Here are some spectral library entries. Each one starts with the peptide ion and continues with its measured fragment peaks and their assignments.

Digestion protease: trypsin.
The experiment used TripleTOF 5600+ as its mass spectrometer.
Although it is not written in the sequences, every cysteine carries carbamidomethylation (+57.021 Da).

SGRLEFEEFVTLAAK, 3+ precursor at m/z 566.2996
peak 120.080 0.378 (Imm-F)
peak 215.141 0.197
peak 218.148 0.117 (y2)
peak 219.146 0.142
peak 232.136 0.099
peak 277.109 0.113
peak 288.205 0.155
peak 289.193 0.243
peak 375.235 0.099 (y7^2)
peak 392.193 0.099
peak 402.267 0.184 (y4)
peak 410.201 0.126 (b7^2)
peak 459.228 0.103
peak 474.282 0.099
peak 503.297 0.141
peak 503.320 1.000 (y5)
peak 525.257 0.117
peak 531.287 0.547
peak 531.307 0.140
peak 543.289 0.435 (b5)
peak 549.341 0.099
peak 554.300 0.113
peak 564.352 0.145
peak 602.376 0.365 (y6)
peak 602.399 0.709
peak 627.315 0.099
peak 646.384 0.145
peak 662.359 0.131
peak 672.330 0.106
peak 678.318 0.099
peak 678.345 0.281
peak 678.367 0.239
peak 679.362 0.323
peak 690.343 0.253
peak 690.400 0.113
peak 691.365 0.135
peak 712.444 0.103
peak 740.393 0.102
peak 749.455 0.771 (y7)
peak 749.498 0.099
peak 759.476 0.296
peak 791.383 0.155
peak 791.404 0.106 (a7)
peak 791.420 0.127
peak 791.451 0.281
peak 819.399 0.379 (b7)
peak 819.430 0.239
peak 860.488 0.117 (y8-H2O)
peak 878.476 0.310
peak 878.521 0.327
peak 887.516 0.211
peak 887.562 0.271
peak 903.429 0.127
peak 905.543 0.132
peak 919.503 0.169
peak 948.426 0.588
peak 948.437 0.254 (b8)
peak 948.465 0.448
peak 949.403 0.141
peak 1000.628 0.113
peak 1018.450 0.113
peak 1095.519 0.298 (b9)
peak 1095.528 0.155
peak 1226.686 0.268
Confidence: near certain, 99%

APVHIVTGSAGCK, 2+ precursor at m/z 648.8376
peak 110.075 0.037
peak 130.091 0.016
peak 141.101 0.029 (a2)
peak 147.110 0.025 (y1)
peak 169.098 0.034 (b2)
peak 214.159 0.016
peak 223.159 0.025
peak 237.141 0.048
peak 250.158 0.029 (b3-H2O)
peak 251.149 0.082
peak 289.140 0.018
peak 307.146 0.041 (y2)
peak 332.207 0.037
peak 334.189 0.037 (internal PVH)
peak 336.164 0.016
peak 350.216 0.025 (internal VHI)
peak 364.166 0.067 (y3)
peak 364.190 0.020
peak 377.232 0.026 (a4)
peak 378.218 0.037
peak 405.210 0.033
peak 405.228 0.062 (b4)
peak 424.174 0.027
peak 435.203 0.041 (y4)
peak 447.277 0.029
peak 449.247 0.033
peak 490.319 0.067
peak 515.247 0.088
peak 518.295 0.083
peak 518.312 0.053 (b5)
peak 518.332 0.037
peak 546.329 0.024
peak 579.251 0.050 (y6)
peak 579.278 0.042
peak 613.824 0.023
peak 617.349 0.025
peak 617.375 0.066 (b6)
peak 680.293 0.131 (y7)
peak 680.316 0.088
peak 700.409 0.028 (b7-H2O)
peak 718.409 0.021
peak 761.354 0.021 (y8-H2O)
peak 779.336 0.079
peak 779.371 0.231 (y8)
peak 779.389 0.122
peak 779.418 0.082
peak 779.456 0.021
peak 892.420 0.104
peak 892.448 0.113 (y9)
peak 892.471 0.242
peak 892.524 0.025
peak 915.495 0.024 (b10-H2O)
peak 990.537 0.037 (b11)
peak 1012.512 0.016
peak 1029.496 0.058
peak 1029.532 0.200 (y10)
peak 1029.573 0.025
peak 1030.473 0.016
peak 1128.559 0.074
peak 1128.586 0.032 (y11)
peak 1150.566 0.025 (b12)
peak 1225.630 0.071 (y12)
peak 1278.669 0.074
peak 1296.673 1.000 (precursor)
Confidence: near certain, 99%